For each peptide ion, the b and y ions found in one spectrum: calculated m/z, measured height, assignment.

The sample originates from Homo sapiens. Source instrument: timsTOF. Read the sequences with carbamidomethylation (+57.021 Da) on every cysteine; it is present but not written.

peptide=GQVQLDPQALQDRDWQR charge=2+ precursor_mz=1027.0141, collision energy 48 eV
413.21;0.750 <b4>
489.26;0.704 <y3>
604.28;0.704 <y4>
641.33;0.824 <b6>
760.38;1.000 <y5>

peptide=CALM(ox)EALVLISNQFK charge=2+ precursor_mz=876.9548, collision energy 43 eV
623.31;0.326 <y5>
805.36;1.000 <b7>
849.48;0.652 <y7>
904.43;0.528 <b8>
948.55;0.989 <y8>
1132.67;0.461 <y10>

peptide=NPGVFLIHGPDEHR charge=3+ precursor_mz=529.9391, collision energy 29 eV
368.19;0.384 <b4>
424.19;0.566 <y7++>
441.22;0.604 <y3>
480.74;0.547 <y8++>
537.28;0.459 <y9++>
574.30;0.403 <b11++>
610.81;0.535 <y10++>
653.30;0.799 <y5>
660.35;0.761 <y11++>
688.86;0.623 <y12++>
710.32;1.000 <y6>
737.38;0.591 <y13++>
847.38;0.623 <y7>
960.46;0.195 <y8>
1276.63;0.277 <b12>

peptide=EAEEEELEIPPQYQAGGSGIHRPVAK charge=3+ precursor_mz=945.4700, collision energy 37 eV
459.17;0.123 <b4>
570.37;0.268 <y5>
588.21;0.184 <b5>
717.26;0.276 <b6>
830.34;0.456 <b7>
881.97;1.000 <y17++>
938.51;0.404 <y18++>
959.38;0.250 <b8>
1059.58;0.162 <y20++>
1072.47;0.171 <b9>
1124.10;0.232 <y21++>
1188.62;0.224 <y22++>
1277.71;0.197 <y13>

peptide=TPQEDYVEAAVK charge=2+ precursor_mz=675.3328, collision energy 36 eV
199.11;0.531 <b2>
327.17;0.583 <b3>
388.26;0.771 <y4>
456.21;0.833 <b4>
517.30;1.000 <y5>
571.24;0.438 <b5>
616.37;0.667 <y6>
734.30;0.646 <b6>
779.43;0.812 <y7>
833.37;0.688 <b7>
894.46;0.646 <y8>
962.41;0.688 <b8>
1023.50;0.573 <y9>
1033.45;0.531 <b9>
1151.56;0.427 <y10>
1248.61;0.594 <y11>

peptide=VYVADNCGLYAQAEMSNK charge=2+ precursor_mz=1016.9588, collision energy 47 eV
348.19;0.506 <y3>
362.21;0.764 <b3>
479.23;0.944 <y4>
548.27;0.573 <b5>
608.27;0.472 <y5>
662.31;0.607 <b6>
679.31;1.000 <y6>
807.37;0.809 <y7>
822.35;0.382 <b7>
878.40;0.540 <y8>
879.37;0.461 <b8>
1041.47;0.596 <y9>
1211.57;0.303 <y11>

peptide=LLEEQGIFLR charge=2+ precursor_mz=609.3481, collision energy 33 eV
435.27;0.695 <y3>
548.36;1.000 <y4>
862.48;0.781 <y7>
991.52;0.314 <y8>
1104.60;0.543 <y9>

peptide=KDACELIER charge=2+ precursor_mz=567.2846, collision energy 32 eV
417.25;0.511 <y3>
530.33;0.404 <y4>
604.24;0.798 <b5>
659.37;0.340 <y5>
717.32;0.298 <b6>
819.40;0.665 <y6>
830.41;0.399 <b7>
890.44;1.000 <y7>
959.45;0.229 <b8>
1005.47;0.947 <y8>

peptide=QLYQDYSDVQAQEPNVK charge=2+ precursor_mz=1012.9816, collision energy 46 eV
360.22;0.673 <y3>
405.21;0.664 <b3>
457.28;0.802 <y4>
533.27;0.584 <b4>
586.32;0.644 <y5>
648.30;0.238 <b5>
785.42;0.792 <y7>
913.47;0.535 <y8>
1012.54;0.248 <y9>
1013.42;1.000 <b8>
1112.49;0.634 <b9>
1127.57;0.515 <y10>
1377.66;0.416 <y12>
1492.69;0.099 <y13>

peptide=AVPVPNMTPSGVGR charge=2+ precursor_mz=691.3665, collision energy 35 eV
268.17;0.684 <b3>
367.23;0.309 <b4>
572.32;1.000 <y6>
673.36;0.230 <y7>
804.40;0.283 <y8>
918.45;0.290 <y9>
1015.50;0.506 <y10>
1211.62;0.415 <y12>